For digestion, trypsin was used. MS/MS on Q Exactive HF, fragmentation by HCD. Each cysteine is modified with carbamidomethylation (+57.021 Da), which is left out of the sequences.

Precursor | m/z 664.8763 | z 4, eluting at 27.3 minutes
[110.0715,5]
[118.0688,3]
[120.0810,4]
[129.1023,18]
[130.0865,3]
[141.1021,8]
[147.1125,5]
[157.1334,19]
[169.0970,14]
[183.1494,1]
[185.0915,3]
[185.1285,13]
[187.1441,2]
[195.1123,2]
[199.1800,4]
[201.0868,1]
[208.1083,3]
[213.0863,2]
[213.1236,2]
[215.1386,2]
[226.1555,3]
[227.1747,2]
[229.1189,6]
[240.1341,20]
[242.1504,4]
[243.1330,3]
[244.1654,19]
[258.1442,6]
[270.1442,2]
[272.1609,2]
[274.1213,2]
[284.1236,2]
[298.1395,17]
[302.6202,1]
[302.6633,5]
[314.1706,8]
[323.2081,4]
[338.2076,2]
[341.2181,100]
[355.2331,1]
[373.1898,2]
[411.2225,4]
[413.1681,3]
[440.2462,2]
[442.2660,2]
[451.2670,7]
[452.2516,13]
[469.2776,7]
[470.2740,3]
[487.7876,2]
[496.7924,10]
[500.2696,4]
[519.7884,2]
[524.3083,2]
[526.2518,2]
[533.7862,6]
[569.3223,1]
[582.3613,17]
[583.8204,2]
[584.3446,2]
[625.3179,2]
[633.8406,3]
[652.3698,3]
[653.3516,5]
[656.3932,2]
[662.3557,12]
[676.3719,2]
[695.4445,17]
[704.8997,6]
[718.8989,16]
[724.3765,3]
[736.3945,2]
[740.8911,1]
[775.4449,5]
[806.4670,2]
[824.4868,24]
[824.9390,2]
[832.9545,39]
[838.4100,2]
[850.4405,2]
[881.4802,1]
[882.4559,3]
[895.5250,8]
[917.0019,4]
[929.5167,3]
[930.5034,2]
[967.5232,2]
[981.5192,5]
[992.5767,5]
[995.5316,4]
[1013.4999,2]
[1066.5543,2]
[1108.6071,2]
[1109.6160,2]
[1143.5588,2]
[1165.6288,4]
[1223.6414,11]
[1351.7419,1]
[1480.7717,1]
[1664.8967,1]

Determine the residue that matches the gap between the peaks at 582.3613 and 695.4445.
Observed 113.0832, residue mass 113.0841, matched to leucine or isoleucine (L/I).

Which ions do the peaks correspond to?
y1	147.1125
y2	244.1654
y3	341.2181
y4	469.2776
y5	582.3613
y6	695.4445
y7	824.4868
y8	895.5250
y9	992.5767
y9^2+	496.7924
b2	185.1285
b3	314.1706
b4	442.2660
b8	929.5167
b9^2+	533.7862
b10	1165.6288
b11^2+	633.8406
b12^2+	662.3557
b13^2+	718.8989
b14^2+	775.4449
b15	1664.8967
b15^2+	832.9545
b16^2+	881.4802
b17^2+	917.0019
b18^2+	981.5192
y1-H2O	129.1023
y1-NH3	130.0865
y2-H2O	226.1555
y3-H2O	323.2081
y4-H2O	451.2670
y4-NH3	452.2516
y9-H2O^2+	487.7876
b4-NH3^2+	213.1236
b12-H2O^2+	653.3516
a2	157.1334
internal PA-CO	141.1021
internal PA	169.0970
internal DP-CO	185.0915
internal PP	195.1123
internal LL-CO	199.1800
internal AE	201.0868
internal DP	213.0863
internal IE-CO	215.1386
internal LL	227.1747
internal LD	229.1189
internal EK-H2O	240.1341
internal IQ	242.1504
internal IE	243.1330
internal EK	258.1442
internal TGL	272.1609
internal DPA	284.1236
internal PAE	298.1395
internal LIQ	355.2331
internal PAEL	411.2225
internal DPAE	413.1681
internal PAELI	524.3083
internal PAELIQ	652.3698
internal PIYNHV	724.3765
immonium H	110.0715

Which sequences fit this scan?
AIEKPIYNHVTGLLDPAELIQPPK, very high, 99%

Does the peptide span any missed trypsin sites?
Missed sites: 0.